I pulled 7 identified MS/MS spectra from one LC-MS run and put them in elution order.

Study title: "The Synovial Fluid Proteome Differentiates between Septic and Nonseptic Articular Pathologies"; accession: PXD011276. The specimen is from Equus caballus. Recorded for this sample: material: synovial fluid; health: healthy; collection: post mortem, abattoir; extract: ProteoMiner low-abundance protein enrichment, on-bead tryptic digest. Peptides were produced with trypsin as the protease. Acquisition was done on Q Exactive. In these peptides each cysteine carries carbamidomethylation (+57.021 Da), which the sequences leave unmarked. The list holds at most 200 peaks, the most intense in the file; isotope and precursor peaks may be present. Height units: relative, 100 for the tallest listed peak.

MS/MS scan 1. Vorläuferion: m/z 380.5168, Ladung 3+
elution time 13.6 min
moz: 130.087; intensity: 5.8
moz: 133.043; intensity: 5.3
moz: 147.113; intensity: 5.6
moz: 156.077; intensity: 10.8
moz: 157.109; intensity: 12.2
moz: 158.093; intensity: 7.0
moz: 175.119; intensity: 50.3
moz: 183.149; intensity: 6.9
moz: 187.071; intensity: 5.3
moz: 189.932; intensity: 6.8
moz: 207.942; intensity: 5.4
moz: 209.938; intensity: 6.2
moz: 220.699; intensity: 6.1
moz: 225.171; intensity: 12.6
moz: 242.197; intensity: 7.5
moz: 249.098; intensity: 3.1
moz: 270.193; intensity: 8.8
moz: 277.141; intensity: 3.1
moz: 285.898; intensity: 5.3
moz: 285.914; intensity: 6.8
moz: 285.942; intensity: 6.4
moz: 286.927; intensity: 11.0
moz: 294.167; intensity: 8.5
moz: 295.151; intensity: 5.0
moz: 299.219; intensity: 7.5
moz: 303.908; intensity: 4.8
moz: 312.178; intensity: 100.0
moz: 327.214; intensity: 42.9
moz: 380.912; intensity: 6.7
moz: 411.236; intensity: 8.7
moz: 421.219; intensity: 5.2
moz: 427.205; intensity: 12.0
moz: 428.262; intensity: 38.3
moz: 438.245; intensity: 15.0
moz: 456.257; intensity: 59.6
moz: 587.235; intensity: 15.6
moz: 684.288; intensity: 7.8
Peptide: RLGEPCDHR (0.99)
Formula: C45H74N18O15S
Protein's organism: Equus caballus
Stretches of unproven order: R1-L2
Ion assignments:
y2: 312.178
b4: 456.257
y1: 175.119
b3: 327.214
a4: 428.262
y4: 587.235
b4-H2O: 438.245
y1-H2O: 157.109
y3: 427.205
b2: 270.193
y2-H2O: 294.167
y5: 684.288
a3: 299.219
a2: 242.197
y1-NH3: 158.093
int. GE: 187.071
imm C(cam): 133.043
y2-NH3: 295.151

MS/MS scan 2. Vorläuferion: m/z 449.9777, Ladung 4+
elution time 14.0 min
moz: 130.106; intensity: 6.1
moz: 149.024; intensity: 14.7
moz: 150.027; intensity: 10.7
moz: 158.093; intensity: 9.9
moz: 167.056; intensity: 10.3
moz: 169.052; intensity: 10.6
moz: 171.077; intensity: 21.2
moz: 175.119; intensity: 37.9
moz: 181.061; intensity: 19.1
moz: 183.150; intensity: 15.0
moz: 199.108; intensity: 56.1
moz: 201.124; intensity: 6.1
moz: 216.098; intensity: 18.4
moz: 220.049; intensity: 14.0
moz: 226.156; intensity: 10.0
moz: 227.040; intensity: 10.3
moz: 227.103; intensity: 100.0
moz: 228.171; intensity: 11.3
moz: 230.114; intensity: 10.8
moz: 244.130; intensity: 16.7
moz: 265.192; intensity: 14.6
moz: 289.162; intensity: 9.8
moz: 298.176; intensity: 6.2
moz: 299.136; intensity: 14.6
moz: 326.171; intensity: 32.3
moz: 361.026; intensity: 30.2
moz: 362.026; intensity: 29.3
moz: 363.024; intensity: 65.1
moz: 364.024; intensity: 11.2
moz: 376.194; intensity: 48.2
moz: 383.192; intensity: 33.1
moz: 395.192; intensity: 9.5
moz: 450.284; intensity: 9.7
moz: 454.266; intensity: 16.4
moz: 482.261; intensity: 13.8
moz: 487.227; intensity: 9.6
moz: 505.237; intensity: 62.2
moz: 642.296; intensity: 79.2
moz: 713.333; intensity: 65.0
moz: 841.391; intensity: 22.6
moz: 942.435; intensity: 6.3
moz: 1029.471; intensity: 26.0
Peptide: VKPEVSQSTQAHESNR (0.99)
Formula: C73H121N25O28
Protein's organism: Equus caballus
Stretches of unproven order: V1-K2, P3-E4, V5-Q7
Ion assignments:
int. PE: 227.103
y5: 642.296
y6: 713.333
y4: 505.237
int. PE-CO: 199.108
y3: 376.194
y1: 175.119
int. PEV: 326.171
y9: 1029.471
y7: 841.391
int. SQ: 216.098
b4: 454.266
b2: 228.171
int. TQ: 230.114
int. KP: 226.156
y1-NH3: 158.093
y2: 289.162
y4-H2O: 487.227
y8: 942.435

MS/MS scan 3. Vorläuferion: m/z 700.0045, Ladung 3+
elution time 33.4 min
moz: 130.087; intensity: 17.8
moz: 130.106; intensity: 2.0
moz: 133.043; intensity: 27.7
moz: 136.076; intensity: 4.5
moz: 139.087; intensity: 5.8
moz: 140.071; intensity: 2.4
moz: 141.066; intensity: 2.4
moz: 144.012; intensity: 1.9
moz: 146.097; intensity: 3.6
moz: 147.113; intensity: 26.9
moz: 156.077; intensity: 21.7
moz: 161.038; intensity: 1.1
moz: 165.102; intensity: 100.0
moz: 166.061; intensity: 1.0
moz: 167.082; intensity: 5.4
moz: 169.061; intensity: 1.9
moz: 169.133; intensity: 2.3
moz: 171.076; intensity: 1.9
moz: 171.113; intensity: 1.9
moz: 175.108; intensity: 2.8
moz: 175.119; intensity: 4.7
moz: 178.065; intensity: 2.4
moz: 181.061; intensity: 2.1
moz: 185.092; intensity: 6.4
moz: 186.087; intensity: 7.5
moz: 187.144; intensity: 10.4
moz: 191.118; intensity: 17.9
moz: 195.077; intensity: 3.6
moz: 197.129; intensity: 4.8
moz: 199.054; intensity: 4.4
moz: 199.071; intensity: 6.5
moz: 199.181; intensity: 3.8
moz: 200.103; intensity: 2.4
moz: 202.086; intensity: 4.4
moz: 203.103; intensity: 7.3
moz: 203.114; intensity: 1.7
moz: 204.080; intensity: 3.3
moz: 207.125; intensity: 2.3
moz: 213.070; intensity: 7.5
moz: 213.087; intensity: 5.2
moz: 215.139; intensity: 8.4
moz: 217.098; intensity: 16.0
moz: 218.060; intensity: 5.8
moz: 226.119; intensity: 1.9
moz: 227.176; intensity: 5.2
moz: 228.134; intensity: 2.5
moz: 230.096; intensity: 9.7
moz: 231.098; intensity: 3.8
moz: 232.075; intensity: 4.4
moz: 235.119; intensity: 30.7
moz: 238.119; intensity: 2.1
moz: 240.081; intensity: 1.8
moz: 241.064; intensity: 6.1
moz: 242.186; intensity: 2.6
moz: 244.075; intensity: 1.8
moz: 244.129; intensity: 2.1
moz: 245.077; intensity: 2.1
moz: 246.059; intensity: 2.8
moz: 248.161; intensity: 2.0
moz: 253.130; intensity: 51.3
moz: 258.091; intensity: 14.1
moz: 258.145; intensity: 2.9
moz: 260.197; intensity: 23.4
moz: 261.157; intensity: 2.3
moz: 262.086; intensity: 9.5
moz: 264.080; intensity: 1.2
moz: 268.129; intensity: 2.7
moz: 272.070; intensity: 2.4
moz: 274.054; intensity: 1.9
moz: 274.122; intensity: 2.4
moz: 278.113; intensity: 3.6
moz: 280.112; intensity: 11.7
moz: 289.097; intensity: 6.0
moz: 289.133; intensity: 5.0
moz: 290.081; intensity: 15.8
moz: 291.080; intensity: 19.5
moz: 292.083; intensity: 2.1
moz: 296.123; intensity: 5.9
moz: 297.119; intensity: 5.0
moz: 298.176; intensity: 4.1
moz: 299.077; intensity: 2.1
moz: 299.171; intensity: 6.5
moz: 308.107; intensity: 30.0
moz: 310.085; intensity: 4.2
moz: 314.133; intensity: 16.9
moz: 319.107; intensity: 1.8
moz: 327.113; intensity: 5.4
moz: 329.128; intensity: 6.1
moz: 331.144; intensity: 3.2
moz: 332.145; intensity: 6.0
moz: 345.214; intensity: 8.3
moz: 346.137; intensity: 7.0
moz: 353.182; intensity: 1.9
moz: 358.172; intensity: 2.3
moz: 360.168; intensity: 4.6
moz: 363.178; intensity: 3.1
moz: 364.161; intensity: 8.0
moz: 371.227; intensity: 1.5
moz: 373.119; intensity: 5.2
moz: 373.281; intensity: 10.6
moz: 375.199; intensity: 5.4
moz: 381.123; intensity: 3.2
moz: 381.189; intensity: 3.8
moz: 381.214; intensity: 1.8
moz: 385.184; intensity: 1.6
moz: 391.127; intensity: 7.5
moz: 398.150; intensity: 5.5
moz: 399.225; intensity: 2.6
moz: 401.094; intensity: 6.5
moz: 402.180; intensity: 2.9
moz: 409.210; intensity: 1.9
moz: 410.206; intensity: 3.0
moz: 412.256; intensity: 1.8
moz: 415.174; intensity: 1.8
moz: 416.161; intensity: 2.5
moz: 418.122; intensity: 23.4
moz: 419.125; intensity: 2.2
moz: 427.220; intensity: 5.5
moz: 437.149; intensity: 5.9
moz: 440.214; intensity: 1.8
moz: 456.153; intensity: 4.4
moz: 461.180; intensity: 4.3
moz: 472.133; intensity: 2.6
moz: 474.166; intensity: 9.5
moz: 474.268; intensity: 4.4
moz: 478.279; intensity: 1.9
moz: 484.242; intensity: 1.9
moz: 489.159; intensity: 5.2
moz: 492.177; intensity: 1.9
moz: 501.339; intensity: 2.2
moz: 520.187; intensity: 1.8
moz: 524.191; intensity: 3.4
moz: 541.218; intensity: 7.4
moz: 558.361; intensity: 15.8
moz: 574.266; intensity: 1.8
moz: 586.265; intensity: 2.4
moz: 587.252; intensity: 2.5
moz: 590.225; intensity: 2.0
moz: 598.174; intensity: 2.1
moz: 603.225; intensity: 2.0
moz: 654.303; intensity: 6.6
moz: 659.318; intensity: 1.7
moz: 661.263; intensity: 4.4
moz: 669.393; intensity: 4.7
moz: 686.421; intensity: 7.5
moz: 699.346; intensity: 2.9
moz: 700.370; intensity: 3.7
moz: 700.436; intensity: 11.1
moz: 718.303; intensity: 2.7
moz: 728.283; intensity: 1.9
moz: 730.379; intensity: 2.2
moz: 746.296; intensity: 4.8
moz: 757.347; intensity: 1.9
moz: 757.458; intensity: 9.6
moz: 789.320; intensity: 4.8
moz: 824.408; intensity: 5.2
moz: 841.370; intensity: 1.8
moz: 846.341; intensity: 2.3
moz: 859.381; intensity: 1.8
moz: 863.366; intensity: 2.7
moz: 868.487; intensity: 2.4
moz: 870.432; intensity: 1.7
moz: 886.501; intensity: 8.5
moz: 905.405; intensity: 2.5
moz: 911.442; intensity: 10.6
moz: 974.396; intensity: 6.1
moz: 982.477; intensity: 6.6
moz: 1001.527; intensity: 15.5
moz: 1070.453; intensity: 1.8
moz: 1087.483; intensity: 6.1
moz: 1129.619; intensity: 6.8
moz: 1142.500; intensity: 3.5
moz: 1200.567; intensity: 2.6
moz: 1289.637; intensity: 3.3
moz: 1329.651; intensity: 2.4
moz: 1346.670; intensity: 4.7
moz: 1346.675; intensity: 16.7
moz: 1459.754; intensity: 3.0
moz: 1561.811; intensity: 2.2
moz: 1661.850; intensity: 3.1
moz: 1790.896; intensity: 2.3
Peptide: FCETTIGCKDEAQGQLLK (0.99)
Formula: C88H144N24O31S2
Protein's organism: Equus caballus
Stretches of unproven order: F1-C2, G7-C8
Ion assignments:
b2: 308.107
imm C(cam): 133.043
y1: 147.113
y2: 260.197
y1-NH3: 130.087
int. ETT-H2O: 314.133
y12: 1346.675
y5: 558.361
y9: 1001.527
a2: 280.112
y3: 373.281
y3²⁺: 187.144
y7: 757.458
y8: 886.501
y6: 686.421
int. CET: 391.127
y10: 1129.619
int. GQL: 299.171
int. ETT: 332.145
b3: 437.149
int. CET-H2O: 373.119
y6-NH3: 669.393
int. GCKD: 461.180
int. IGC: 331.144
y15: 1661.850
y13: 1459.754
b15²⁺: 863.366
y2-H2O: 242.186
y12-NH3: 1329.651
y8-H2O: 868.487
y16: 1790.896
y4: 501.339
y13²⁺: 730.379
int. CETT: 492.177
b4-H2O: 520.187
int. GQLL: 412.256
int. AQGQ: 385.184

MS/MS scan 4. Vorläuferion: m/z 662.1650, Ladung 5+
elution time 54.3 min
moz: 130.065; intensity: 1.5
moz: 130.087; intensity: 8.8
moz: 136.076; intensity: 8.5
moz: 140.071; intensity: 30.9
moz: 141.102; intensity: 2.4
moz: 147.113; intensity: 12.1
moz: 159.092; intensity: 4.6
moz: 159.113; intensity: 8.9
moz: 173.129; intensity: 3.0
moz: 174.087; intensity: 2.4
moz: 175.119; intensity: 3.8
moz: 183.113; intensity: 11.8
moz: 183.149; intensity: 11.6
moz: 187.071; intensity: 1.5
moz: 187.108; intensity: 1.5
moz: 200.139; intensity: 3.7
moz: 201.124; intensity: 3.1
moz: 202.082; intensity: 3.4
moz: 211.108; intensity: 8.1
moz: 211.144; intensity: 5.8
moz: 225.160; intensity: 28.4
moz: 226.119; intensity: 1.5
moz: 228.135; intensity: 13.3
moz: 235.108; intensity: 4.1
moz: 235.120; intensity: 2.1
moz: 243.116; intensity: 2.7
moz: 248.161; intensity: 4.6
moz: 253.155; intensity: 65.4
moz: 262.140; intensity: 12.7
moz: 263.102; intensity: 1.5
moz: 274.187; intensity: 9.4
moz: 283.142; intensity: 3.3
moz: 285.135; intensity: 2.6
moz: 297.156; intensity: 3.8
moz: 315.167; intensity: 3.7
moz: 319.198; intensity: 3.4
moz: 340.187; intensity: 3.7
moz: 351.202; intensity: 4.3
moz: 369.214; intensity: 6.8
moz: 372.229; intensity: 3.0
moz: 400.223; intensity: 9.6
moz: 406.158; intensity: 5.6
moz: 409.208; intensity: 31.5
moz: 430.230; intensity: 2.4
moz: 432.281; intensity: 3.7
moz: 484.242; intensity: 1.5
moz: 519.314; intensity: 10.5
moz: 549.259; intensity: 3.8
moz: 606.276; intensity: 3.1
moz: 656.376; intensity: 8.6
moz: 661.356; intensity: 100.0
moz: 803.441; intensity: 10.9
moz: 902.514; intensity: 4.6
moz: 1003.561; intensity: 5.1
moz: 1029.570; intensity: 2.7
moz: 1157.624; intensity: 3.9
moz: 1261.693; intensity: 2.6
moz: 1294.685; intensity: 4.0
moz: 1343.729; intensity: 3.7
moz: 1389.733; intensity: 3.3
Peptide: LNSVQSSERPLFLVHPIEGSITVFHSLATK (0.90)
Formula: C150H240N40O44
Protein's organism: Equus caballus
Stretches of unproven order: L1-N2, V4-I17, E18-I21
Ion assignments:
b2: 228.135
y1: 147.113
y7: 803.441
y5: 519.314
y1-NH3: 130.087
y6: 656.376
b2-NH3: 211.108
y9: 1003.561
y2: 248.161
y8: 902.514
b3-H2O: 297.156
y4: 432.281
b3: 315.167
int. PIE: 340.187
a2: 200.139
y3: 319.198
y13: 1389.733
int. PIEGS: 484.242

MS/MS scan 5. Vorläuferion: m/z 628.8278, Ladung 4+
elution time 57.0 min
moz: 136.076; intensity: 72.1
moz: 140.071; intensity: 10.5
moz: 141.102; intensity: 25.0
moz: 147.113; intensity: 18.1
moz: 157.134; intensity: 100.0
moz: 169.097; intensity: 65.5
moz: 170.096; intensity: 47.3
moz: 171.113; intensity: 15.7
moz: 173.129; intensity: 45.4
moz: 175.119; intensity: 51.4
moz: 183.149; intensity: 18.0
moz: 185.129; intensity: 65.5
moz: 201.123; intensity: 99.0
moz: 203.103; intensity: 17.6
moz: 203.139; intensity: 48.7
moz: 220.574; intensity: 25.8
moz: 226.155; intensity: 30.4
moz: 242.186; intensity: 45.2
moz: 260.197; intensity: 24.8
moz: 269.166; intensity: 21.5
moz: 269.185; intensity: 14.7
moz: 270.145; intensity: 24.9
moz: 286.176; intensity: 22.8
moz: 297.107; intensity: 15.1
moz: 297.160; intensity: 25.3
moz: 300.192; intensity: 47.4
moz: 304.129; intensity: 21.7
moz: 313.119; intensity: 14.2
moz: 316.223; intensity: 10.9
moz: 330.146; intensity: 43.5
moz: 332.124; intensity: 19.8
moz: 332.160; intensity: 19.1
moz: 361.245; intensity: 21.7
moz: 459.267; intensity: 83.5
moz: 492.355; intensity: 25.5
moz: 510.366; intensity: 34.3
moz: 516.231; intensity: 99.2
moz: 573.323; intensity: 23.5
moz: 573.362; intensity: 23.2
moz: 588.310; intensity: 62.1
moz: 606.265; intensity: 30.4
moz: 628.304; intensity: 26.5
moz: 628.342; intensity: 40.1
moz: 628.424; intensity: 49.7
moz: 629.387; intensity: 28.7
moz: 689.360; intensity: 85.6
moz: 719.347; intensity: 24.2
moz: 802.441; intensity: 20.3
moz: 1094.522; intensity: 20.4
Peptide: AITPAYPANHADIIFDITEGNLR (0.90)
Formula: C113H174N30O35
Protein's organism: Equus caballus
Stretches of unproven order: A1-I2, P4-D16, G20-L22
Ion assignments:
a2: 157.134
y6: 689.360
y4: 459.267
imm Y: 136.076
b2: 185.129
y5: 588.310
y1: 175.119
int. PANHAD: 606.265
int. TPA: 270.145
b3: 286.176
y7: 802.441
int. PAY: 332.160

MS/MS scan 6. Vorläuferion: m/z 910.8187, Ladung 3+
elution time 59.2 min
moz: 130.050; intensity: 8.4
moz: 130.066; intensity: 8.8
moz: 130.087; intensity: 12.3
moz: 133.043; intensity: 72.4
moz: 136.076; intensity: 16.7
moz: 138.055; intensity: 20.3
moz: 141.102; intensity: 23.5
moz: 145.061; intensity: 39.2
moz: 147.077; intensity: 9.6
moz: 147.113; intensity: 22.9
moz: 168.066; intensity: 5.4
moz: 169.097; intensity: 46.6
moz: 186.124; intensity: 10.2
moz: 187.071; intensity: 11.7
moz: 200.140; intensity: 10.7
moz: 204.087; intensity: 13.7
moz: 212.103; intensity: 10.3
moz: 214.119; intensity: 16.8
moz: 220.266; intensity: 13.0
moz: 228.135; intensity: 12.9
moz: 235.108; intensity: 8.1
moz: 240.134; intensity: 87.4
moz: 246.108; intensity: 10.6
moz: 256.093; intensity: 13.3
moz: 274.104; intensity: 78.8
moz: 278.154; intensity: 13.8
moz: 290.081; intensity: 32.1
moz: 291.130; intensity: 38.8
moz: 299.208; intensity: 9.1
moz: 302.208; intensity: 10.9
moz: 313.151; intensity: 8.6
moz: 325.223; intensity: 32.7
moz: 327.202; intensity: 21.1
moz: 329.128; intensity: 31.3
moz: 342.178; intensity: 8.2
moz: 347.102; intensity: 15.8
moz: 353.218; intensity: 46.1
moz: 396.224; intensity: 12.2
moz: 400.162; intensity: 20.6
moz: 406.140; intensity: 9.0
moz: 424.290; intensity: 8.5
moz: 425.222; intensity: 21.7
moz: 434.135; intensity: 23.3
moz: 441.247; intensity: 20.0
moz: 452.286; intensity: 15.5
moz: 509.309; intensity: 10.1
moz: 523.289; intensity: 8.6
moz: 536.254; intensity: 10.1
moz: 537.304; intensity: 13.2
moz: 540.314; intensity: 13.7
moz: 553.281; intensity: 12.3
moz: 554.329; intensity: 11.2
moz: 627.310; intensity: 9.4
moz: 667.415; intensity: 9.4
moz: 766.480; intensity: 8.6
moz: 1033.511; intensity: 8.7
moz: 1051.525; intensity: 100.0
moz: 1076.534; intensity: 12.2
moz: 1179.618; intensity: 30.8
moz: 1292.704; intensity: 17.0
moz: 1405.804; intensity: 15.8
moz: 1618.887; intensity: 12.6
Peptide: SGECPAAIVGGINVLLKPNTSVQFMK (0.90)
Formula: C120H200N32O36S2
Protein's organism: Equus caballus
Stretches of unproven order: S1-G2, P5-I12, N13-L15, P18-V22
Ion assignments:
y9: 1051.525
int. PAA: 240.134
b3: 274.104
imm C(cam): 133.043
int. PAAI: 353.218
b2: 145.061
int. CPA: 329.128
y10: 1179.618
b4: 434.135
y1: 147.113
y3: 425.222
int. INV: 327.202
int. CPAA: 400.162
int. KPNT: 441.247
y11: 1292.704
int. VGG: 214.119
int. GEC: 347.102
int. PAAIV: 452.286
y2: 278.154
b3-H2O: 256.093
int. GGI: 228.135
y14: 1618.887
y4: 553.281
y1-NH3: 130.087
a3: 246.108
y4-NH3: 536.254
int. PAAIVG: 509.309
int. PNTSVQ: 627.310
a4: 406.140
y9-H2O: 1033.511
int. PNT: 313.151
int. GGIN: 342.178

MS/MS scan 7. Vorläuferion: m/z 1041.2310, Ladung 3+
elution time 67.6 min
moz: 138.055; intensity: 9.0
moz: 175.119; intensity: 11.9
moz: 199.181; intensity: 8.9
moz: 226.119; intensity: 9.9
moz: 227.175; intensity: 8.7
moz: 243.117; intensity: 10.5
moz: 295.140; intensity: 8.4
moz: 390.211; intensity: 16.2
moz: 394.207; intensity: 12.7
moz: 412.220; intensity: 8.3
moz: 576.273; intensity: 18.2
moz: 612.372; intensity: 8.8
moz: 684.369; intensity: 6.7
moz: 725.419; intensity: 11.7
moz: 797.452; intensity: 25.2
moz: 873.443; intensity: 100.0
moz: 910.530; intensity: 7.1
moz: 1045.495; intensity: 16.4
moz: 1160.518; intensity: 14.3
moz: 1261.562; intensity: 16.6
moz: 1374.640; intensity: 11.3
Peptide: ANKQELLPAGSVSLIILLTDGDPTVGETNR (0.90)
Formula: C135H229N37O47
Protein's organism: Equus caballus
Stretches of unproven order: A1-L6, P8-L17, G21-D22, P23-V25, G26-E27, T28-N29
Ion assignments:
y8: 873.443
b7: 797.452
y5: 576.273
y12: 1261.562
y10: 1045.495
y3: 390.211
y11: 1160.518
y1: 175.119
y13: 1374.640
int. PAG: 226.119
int. LL-CO: 199.181
int. LL: 227.175
int. PAGSV: 412.220
b6: 684.369